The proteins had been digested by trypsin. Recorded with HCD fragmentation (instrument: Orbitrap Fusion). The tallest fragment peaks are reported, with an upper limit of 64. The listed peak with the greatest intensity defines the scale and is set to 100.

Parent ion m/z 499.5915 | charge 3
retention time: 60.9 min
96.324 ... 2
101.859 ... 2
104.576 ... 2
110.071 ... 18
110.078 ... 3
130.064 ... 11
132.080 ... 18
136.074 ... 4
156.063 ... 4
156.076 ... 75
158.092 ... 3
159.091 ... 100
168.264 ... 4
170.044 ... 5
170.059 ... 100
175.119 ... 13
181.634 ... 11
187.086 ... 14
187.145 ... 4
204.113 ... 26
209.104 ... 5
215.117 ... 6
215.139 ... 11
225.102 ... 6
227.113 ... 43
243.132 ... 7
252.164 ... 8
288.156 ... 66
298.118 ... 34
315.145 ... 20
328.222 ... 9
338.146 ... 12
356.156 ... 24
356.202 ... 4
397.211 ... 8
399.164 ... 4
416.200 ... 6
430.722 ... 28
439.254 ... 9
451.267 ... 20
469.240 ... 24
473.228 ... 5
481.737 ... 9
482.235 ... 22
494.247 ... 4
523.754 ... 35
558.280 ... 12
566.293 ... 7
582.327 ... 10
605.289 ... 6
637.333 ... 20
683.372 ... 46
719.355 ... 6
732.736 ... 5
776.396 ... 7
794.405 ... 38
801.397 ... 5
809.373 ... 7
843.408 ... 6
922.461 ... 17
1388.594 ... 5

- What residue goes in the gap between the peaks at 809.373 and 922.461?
  That is a gap of 113.088, so it matches leucine or isoleucine (L/I) (residue mass 113.084).

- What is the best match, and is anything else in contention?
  {"RRFDLGDADYLR": "firm"}

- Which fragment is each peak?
  175.119  y1+ +R
451.267  y3+ +YL
566.293  y4+ +D
637.333  y5+ +A
809.373  y7+ +GD
922.461  y8+ +L
288.156  b4++
430.722  b7++ +LGD
523.754  b9++ +AD
605.289  b10++ +Y
158.092  y1-NH3+
558.280  b4-NH3+
843.408  b7-NH3+
136.074  imm(Y)

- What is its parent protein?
  1,4-alpha-glucan-branching enzyme 2-2, chloroplastic/amyloplastic (SBE2.2, Q9LZS3), residues 669 to 680; number of other genes with the same peptide: 3.

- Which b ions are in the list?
  b4, b7, b9 and b10.

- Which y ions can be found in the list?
  y1, y3, y4, y5, y7 and y8.